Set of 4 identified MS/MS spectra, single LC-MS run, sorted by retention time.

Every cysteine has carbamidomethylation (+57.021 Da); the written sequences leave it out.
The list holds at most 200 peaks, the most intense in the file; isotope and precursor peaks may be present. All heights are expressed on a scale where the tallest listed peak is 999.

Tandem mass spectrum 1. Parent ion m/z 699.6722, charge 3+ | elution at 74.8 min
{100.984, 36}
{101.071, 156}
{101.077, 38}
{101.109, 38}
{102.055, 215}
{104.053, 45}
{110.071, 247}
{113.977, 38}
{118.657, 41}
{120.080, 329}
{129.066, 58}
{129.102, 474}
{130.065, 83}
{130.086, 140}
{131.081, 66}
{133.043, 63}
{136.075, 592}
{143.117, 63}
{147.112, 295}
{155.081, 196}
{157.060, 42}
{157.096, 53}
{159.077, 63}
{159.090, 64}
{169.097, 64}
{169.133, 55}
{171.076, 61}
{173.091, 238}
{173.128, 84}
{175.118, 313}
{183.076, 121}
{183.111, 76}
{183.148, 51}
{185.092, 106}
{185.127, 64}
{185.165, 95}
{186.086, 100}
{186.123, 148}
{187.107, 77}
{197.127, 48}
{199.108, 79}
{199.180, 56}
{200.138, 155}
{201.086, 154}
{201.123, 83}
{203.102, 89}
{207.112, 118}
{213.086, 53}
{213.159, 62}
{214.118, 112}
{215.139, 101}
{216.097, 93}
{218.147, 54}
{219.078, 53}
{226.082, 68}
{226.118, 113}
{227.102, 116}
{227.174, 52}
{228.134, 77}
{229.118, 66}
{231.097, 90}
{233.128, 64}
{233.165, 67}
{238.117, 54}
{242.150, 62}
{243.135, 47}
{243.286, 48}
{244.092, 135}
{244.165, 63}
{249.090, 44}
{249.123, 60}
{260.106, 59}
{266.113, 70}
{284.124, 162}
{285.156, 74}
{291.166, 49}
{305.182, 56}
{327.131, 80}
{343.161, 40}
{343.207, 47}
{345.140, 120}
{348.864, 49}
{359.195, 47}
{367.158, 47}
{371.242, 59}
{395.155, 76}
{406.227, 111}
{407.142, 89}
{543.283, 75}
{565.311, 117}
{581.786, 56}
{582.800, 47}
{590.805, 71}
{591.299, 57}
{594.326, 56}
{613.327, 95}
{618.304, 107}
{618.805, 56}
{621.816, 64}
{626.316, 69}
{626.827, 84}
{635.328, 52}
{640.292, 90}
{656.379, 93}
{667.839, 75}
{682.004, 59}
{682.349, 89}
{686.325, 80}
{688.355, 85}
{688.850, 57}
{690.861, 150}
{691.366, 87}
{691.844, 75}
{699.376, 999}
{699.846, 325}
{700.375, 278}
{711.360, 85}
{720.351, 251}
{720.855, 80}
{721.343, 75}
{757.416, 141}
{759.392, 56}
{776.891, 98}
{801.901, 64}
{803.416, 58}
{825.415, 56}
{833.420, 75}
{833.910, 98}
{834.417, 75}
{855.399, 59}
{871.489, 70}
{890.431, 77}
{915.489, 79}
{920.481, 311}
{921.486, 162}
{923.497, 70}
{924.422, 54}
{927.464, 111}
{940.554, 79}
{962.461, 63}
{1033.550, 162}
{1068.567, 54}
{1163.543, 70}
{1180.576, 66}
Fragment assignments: 102.06 -> a1 | 104.05 -> imm(M) | 110.07 -> imm(H) | 129.10 -> y1-H2O | 130.09 -> y1-NH3 | 136.08 -> imm(Y) | 147.11 -> y1 | 173.09 -> a2 | 183.08 -> b2-H2O | 200.14 -> y2-H2O | 201.09 -> b2 | 201.12 -> y2-NH3 | 218.15 -> y2 | 260.11 -> internal-GMA | 284.12 -> b3-H2O | 285.16 -> internal-NLG | 305.18 -> y3 | 327.13 -> internal-TEN-H2O | 345.14 -> internal-TEN | 406.23 -> y4 | 407.14 -> internal-GMAM[Oxidation] | 543.28 -> y5 | 581.79 -> y10-H2O(2+) | 590.81 -> y10(2+) | 626.32 -> y11(2+) | 640.29 -> b6-H2O | 656.38 -> y6 | 688.36 -> y13-CH4SO(2+) | 691.84 -> y12(2+) | 711.36 -> y13-H2O(2+) | 720.35 -> y13(2+) | 720.86 -> y13(2+) 13C | 757.42 -> y7 | 776.89 -> y14(2+) | 825.42 -> y15-NH3(2+) | 833.91 -> y15(2+) | 834.42 -> y15(2+) 13C | 920.48 -> y8 | 921.49 -> y8 13C | 1033.55 -> y9 | 1180.58 -> y10
First choice: EATENLGMAM[Oxidation]IYTLHTSAK [almost certain, 98%]

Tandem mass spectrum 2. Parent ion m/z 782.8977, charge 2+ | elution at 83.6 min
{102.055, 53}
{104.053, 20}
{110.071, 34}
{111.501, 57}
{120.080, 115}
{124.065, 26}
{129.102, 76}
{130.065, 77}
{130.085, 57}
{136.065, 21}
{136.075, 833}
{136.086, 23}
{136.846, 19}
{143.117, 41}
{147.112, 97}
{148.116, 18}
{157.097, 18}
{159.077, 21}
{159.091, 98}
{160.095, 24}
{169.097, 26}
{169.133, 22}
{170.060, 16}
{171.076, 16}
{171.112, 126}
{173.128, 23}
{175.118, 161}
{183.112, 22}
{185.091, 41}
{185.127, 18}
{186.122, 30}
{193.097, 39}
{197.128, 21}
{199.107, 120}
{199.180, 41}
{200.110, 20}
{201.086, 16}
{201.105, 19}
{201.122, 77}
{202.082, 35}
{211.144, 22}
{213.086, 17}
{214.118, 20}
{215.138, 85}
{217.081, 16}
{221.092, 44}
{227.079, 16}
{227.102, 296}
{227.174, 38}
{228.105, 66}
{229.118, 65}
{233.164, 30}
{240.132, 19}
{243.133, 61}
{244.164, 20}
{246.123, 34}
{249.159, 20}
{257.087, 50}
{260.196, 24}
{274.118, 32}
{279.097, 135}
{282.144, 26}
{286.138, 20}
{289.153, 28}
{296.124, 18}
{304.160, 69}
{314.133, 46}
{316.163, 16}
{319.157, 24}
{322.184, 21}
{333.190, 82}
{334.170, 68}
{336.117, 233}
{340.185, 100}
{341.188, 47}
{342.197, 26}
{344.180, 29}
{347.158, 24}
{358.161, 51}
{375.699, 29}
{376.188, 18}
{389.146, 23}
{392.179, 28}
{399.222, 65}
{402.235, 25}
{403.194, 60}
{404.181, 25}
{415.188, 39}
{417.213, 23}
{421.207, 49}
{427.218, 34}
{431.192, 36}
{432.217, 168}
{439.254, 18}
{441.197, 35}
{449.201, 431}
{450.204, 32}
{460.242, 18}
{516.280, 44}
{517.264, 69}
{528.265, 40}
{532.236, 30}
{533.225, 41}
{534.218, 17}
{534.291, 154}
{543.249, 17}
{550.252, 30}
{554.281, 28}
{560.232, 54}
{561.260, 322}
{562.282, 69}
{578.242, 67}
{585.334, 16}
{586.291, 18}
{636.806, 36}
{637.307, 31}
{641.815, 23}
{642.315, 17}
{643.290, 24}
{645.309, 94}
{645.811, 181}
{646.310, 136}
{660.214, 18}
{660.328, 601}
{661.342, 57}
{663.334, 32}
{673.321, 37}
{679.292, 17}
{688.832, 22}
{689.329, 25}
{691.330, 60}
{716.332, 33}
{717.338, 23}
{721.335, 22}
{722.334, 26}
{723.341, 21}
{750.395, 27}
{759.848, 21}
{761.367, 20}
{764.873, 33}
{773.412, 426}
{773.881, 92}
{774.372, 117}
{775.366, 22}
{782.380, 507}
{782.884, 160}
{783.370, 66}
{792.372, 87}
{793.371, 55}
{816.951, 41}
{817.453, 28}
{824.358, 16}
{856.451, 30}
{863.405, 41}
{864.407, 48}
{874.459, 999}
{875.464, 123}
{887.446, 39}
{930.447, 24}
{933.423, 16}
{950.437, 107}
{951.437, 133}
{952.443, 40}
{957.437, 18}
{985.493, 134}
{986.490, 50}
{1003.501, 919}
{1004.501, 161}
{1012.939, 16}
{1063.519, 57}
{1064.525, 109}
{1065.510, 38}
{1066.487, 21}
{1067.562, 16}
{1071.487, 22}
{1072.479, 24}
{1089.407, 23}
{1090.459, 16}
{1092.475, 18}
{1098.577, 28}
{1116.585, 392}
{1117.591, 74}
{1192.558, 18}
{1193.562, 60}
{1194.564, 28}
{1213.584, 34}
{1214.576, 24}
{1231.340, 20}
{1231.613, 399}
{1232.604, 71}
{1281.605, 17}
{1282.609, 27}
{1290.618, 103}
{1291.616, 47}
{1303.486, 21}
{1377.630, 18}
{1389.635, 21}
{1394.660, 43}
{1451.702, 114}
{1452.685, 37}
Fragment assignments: 102.06 -> imm(E) | 136.08 -> imm(Y) | 143.12 -> a2 | 171.11 -> b2 | 175.12 -> y1 | 193.10 -> internal-GY-CO | 197.13 -> internal-TI-H2O | 201.12 -> internal-DL-CO | 215.14 -> internal-TI | 221.09 -> internal-GY | 229.12 -> internal-DL | 243.13 -> internal-LE | 279.10 -> internal-YD | 304.16 -> y2 | 316.16 -> b3-H2O | 336.12 -> internal-GYD | 344.18 -> internal-LET | 358.16 -> internal-DLE | 392.18 -> internal-YDL | 415.19 -> y3-NH3 | 421.21 -> a4 | 431.19 -> b4-H2O | 432.22 -> y3 | 449.20 -> b4 | 450.20 -> b4 13C | 534.29 -> a5 | 543.25 -> y4-H2O | 561.26 -> y4 | 562.28 -> b5 | 660.33 -> y5 | 663.33 -> a6 | 673.32 -> b6-H2O | 688.83 -> y11-H2O(2+) | 689.33 -> y11-NH3(2+) | 691.33 -> b6 | 773.41 -> y6 | 773.88 -> precursor-H2O(2+) | 792.37 -> b7 | 793.37 -> b7 13C | 856.45 -> y7-H2O | 874.46 -> y7 | 875.46 -> y7 13C | 887.45 -> b8-H2O | 985.49 -> y8-H2O | 986.49 -> y8-H2O 13C | 1003.50 -> y8 | 1004.50 -> y8 13C | 1098.58 -> y9-H2O | 1116.59 -> y9 | 1117.59 -> y9 13C | 1231.61 -> y10 | 1451.70 -> y12
First choice: LGYDLETIVEQER [almost certain, 99%]
Apparently also in the isolation window: WSPELSAACEVWK (2+), giving 147.11 -> y1 | 274.12 -> b2 | 333.19 -> y2 | 721.34 -> y5 | 863.41 -> y7 | 950.44 -> y8 | 1063.52 -> y9 | 1192.56 -> y10

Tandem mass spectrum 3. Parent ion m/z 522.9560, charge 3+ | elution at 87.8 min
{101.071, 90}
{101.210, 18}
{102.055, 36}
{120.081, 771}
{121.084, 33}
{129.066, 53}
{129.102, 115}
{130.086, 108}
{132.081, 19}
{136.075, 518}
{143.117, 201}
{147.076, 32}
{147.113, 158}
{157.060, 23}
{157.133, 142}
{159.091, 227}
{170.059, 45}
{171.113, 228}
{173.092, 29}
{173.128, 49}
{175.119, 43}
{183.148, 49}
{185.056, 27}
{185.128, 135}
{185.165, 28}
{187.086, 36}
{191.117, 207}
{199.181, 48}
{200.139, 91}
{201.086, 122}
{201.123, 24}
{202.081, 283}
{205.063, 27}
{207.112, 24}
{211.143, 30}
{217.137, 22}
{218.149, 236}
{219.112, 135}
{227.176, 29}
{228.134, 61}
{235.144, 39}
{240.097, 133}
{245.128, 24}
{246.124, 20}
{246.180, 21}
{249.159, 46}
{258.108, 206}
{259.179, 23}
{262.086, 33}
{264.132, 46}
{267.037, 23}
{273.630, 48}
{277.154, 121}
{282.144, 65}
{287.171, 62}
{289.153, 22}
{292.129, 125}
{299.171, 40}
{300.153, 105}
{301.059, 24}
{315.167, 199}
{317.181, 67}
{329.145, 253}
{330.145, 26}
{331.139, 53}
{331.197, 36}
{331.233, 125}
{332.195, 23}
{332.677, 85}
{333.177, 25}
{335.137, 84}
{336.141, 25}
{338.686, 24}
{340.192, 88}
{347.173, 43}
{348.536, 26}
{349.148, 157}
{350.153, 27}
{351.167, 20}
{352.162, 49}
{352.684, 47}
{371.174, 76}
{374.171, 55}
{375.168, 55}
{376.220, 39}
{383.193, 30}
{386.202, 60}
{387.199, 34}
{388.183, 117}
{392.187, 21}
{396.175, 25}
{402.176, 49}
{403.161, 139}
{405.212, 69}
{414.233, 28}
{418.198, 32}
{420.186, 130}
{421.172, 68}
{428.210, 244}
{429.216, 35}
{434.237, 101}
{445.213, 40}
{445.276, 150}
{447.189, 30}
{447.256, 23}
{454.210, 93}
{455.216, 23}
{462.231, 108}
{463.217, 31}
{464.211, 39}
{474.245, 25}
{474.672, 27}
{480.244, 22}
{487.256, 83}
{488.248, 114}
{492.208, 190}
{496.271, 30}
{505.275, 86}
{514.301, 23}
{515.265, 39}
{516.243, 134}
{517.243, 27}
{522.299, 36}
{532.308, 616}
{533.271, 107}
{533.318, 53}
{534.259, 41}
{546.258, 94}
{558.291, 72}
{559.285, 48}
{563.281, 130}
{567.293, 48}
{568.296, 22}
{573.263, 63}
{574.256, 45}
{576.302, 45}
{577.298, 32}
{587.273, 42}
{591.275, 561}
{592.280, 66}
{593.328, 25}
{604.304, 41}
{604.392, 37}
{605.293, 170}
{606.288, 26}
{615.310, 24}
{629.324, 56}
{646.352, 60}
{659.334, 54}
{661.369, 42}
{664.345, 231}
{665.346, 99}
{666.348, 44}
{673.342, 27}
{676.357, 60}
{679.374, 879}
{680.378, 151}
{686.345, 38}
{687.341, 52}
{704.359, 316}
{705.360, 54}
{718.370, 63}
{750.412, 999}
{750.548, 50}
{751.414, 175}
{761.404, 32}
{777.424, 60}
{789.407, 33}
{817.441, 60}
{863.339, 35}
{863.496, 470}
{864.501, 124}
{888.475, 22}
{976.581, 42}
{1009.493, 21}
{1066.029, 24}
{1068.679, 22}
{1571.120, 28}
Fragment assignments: 101.07 -> imm(Q) | 102.06 -> imm(E) | 120.08 -> imm(F) | 121.08 -> imm(F) 13C | 129.10 -> y1-H2O | 130.09 -> y1-NH3 | 136.08 -> imm(Y) | 143.12 -> a2 | 147.11 -> y1 | 157.13 -> internal-LA-CO | 171.11 -> b2 | 173.09 -> internal-AE-CO | 185.13 -> internal-LA | 191.12 -> internal-AF-CO | 199.18 -> internal-LL-CO | 200.14 -> y2-H2O | 201.09 -> internal-AE | 201.12 -> y2-NH3 | 202.08 -> internal-SN | 218.15 -> y2 | 219.11 -> internal-AF | 227.18 -> internal-LL | 228.13 -> internal-NI | 240.10 -> internal-EQ-H2O | 249.16 -> internal-YL-CO | 258.11 -> internal-EQ | 264.13 -> internal-QY-CO | 277.15 -> internal-YL | 282.14 -> b3-H2O | 292.13 -> internal-QY | 299.17 -> internal-NIA | 300.15 -> b3 | 315.17 -> internal-SNI | 329.15 -> internal-AEQ | 330.15 -> internal-AEQ 13C | 331.14 -> internal-FSN-H2O | 331.23 -> y3 | 332.20 -> internal-LAF | 340.19 -> y6(2+) | 349.15 -> internal-FSN | 350.15 -> internal-FSN 13C | 386.20 -> internal-SNIA | 403.16 -> internal-EQY-H2O | 405.21 -> internal-QYL | 420.19 -> internal-AFSN | 421.17 -> internal-EQY | 428.21 -> b4 | 429.22 -> b4 13C | 445.28 -> y4 | 462.23 -> internal-FSNI | 492.21 -> internal-AEQY | 514.30 -> y5-H2O | 532.31 -> y5 | 563.28 -> a5 | 573.26 -> b5-H2O | 591.28 -> b5 | 592.28 -> b5 13C | 661.37 -> y6-H2O | 679.37 -> y6 | 680.38 -> y6 13C | 686.35 -> b6-H2O | 704.36 -> b6 | 705.36 -> b6 13C | 750.41 -> y7 | 751.41 -> y7 13C | 817.44 -> b7 | 863.50 -> y8 | 864.50 -> y8 13C | 888.48 -> b8 | 976.58 -> y9
First choice: VAEQYLLAFSNIAK [almost certain, 99%]

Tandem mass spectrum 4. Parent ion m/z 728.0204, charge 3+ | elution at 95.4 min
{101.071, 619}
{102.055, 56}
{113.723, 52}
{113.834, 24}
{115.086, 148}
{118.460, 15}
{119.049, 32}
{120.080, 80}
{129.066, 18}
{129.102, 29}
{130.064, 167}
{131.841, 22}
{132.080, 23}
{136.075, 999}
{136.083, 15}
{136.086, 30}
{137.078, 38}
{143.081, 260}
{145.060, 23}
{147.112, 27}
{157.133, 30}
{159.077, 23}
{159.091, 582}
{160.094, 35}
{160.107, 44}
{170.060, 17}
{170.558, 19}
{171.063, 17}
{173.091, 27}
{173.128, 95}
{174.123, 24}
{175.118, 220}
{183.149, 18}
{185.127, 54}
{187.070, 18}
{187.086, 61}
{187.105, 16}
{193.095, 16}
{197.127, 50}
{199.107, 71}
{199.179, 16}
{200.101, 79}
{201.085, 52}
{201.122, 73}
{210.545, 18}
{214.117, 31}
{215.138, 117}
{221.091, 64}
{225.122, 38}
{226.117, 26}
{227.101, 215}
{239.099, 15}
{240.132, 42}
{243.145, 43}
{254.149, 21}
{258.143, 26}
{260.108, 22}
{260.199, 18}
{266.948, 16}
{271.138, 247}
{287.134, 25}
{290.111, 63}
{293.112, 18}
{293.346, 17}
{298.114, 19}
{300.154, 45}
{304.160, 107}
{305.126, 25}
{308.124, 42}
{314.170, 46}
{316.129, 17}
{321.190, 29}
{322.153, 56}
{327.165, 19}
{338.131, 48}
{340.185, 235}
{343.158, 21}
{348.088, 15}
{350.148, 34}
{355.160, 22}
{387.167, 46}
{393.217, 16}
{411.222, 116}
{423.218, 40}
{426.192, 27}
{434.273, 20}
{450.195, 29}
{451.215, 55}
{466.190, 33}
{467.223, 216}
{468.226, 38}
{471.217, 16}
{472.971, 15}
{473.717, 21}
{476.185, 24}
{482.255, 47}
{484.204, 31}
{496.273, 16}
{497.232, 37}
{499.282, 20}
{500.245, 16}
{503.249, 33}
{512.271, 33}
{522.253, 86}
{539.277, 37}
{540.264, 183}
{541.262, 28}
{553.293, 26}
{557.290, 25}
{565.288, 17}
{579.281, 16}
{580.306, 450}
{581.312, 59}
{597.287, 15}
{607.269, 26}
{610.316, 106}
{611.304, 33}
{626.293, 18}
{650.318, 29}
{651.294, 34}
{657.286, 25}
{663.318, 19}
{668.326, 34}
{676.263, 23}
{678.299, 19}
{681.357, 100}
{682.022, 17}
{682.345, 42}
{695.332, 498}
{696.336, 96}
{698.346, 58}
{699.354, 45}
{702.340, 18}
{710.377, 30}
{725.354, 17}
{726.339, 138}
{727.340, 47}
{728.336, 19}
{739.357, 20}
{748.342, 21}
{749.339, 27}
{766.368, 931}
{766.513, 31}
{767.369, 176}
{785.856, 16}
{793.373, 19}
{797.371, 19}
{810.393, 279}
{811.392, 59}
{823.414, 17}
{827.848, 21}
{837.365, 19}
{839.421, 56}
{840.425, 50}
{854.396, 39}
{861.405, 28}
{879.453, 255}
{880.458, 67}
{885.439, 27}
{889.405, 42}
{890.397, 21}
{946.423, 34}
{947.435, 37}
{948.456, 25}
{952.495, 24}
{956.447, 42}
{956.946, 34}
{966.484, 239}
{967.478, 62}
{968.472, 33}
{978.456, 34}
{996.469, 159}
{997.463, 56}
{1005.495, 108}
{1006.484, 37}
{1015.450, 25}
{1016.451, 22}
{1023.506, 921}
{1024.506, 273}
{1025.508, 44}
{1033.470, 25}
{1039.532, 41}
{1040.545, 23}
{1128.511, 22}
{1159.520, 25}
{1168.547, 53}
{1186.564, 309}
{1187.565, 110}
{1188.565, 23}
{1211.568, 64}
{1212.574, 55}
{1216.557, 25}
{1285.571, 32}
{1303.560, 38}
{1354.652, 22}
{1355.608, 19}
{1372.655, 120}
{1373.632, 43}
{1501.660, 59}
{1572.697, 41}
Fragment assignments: 101.07 -> imm(Q) | 102.06 -> imm(E) | 115.09 -> a2 | 136.08 -> imm(Y) | 137.08 -> imm(Y) 13C | 143.08 -> b2 | 145.06 -> internal-GS | 157.13 -> internal-LA-CO | 159.08 -> internal-AD-CO | 159.09 -> imm(W) | 160.09 -> imm(W) 13C | 173.09 -> internal-AE-CO | 173.13 -> internal-SL-CO | 175.12 -> y1 | 185.13 -> internal-LA | 187.07 -> internal-AD | 193.10 -> internal-YG-CO | 199.11 -> internal-PE-CO | 200.10 -> internal-AQ | 201.09 -> internal-AE | 201.12 -> internal-SL | 221.09 -> internal-YG | 226.12 -> internal-QP | 227.10 -> internal-PE | 240.13 -> internal-GSL-H2O | 243.15 -> a3 | 258.14 -> internal-GSL | 271.14 -> b3 | 287.13 -> y2-NH3 | 290.11 -> internal-YGS-H2O | 293.11 -> internal-YE | 298.11 -> internal-EW-H2O | 300.15 -> internal-LAD | 304.16 -> y2 | 308.12 -> internal-YGS | 314.17 -> internal-ELA | 316.13 -> internal-EW | 322.15 -> internal-WY-CO | 340.19 -> internal-PEL | 350.15 -> internal-WY | 355.16 -> internal-QPE | 387.17 -> internal-AEW | 411.22 -> internal-PELA | 450.20 -> y3-NH3 | 467.22 -> y3 | 468.23 -> y3 13C | 497.23 -> b5 | 500.25 -> internal-LAEW | 503.25 -> y9-H2O(2+) | 540.26 -> internal-PELAE | 580.31 -> y4 | 581.31 -> y4 13C | 610.32 -> b6 | 678.30 -> y5-NH3 | 681.36 -> b7 | 695.33 -> y5 | 696.34 -> y5 13C | 726.34 -> internal-PELAEW | 727.34 -> internal-PELAEW 13C | 749.34 -> y6-NH3 | 766.37 -> y6 | 767.37 -> y6 13C | 793.37 -> b8-NH3 | 810.39 -> b8 | 811.39 -> b8 13C | 879.45 -> y7 | 880.46 -> y7 13C | 956.45 -> y16(2+) | 956.95 -> y16(2+) 13C | 966.48 -> y8 | 967.48 -> y8 13C | 968.47 -> a9 | 978.46 -> b9-H2O | 996.47 -> b9 | 1005.50 -> y9-H2O | 1006.48 -> y9-NH3 | 1023.51 -> y9 | 1024.51 -> y9 13C | 1025.51 -> y9 13C2 | 1168.55 -> y10-H2O | 1186.56 -> y10 | 1187.57 -> y10 13C | 1188.57 -> a11 | 1216.56 -> b11 | 1285.57 -> b12-H2O | 1355.61 -> y11-NH3 | 1372.66 -> y11
First choice: AAQPELAEWYGSLADLYER [almost certain, 99%]

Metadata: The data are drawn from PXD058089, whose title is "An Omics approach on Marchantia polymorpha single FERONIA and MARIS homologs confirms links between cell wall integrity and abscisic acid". The sample under study is from Marchantia polymorpha. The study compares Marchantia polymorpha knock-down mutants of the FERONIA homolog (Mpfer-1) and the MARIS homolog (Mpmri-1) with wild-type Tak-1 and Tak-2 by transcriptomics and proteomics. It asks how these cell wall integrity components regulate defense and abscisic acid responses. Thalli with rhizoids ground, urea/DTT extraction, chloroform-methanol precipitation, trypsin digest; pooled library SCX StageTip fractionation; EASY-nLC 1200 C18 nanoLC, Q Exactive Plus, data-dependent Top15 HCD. Digestion protease: trypsin. Setup: Q Exactive Plus, HCD.